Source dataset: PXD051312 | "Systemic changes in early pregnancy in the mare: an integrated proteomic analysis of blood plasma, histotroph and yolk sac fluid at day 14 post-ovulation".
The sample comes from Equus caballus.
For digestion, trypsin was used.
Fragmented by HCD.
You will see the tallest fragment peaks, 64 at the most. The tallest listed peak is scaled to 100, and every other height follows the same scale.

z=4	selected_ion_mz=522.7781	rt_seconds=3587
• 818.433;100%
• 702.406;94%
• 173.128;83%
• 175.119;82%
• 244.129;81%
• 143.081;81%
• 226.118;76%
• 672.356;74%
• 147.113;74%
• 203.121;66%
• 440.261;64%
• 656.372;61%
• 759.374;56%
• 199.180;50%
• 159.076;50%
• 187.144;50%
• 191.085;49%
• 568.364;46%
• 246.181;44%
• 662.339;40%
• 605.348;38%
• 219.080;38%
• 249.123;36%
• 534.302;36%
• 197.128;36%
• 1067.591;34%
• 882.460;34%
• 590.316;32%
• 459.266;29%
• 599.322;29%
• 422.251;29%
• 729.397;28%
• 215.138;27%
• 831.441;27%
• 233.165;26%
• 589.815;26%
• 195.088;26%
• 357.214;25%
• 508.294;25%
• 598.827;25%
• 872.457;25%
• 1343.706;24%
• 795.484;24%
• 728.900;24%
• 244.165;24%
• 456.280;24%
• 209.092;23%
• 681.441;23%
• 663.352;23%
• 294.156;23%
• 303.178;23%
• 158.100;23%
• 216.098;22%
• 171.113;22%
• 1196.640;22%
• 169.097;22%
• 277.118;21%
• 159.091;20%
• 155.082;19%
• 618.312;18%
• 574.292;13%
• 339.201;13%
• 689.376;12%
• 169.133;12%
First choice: ASMVDKIFEGNTNIKGHVK (prob. 99%)
Modifications: none; Chemical formula: C91H150N26O28S; Theoretical neutral mass: 2087.0834 Da; Precursor mass error: -0.0 ppm; Backbone bonds with an ion: 10 of 18; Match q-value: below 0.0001; Source protein: Coagulation factor V (F5, F7DZ01); Protein's organism: Equus caballus; Precursor neutral mass: 2087.083 Da; Residues the ladder does not order: A1-S2, M3-K6, G10-T12, I14-K15, G16-H17
Ions assigned: y1 at 147.113, b2 at 159.076, y2 at 246.181, internal-GHV at 294.156, internal-DKI at 357.214, y4-H2O at 422.251, y4 at 440.261, internal-VDKI at 456.280, y10 2+ at 534.302, y11-H2O 2+ at 589.815, y11-NH3 2+ at 590.316, y11 2+ at 598.827, y12-H2O 2+ at 663.352, y12 2+ at 672.356, y6 at 681.441, y13 2+ at 728.900, y13 2+ 13C at 729.397, y7 at 795.484, y10 at 1067.591, y11 at 1196.640, y12 at 1343.706